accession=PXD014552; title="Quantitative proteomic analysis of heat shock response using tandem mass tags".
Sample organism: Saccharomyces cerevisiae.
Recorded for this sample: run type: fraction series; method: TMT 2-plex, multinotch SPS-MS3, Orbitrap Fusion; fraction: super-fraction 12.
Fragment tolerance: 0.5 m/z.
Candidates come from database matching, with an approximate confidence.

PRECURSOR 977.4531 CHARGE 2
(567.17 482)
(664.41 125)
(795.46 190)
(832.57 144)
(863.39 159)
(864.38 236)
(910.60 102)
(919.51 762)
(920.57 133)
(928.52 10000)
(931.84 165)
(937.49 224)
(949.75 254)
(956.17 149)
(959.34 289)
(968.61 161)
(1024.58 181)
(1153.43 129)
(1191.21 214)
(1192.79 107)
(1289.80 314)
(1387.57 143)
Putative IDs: unidentified
Precursor neutral mass: 1952.892 Da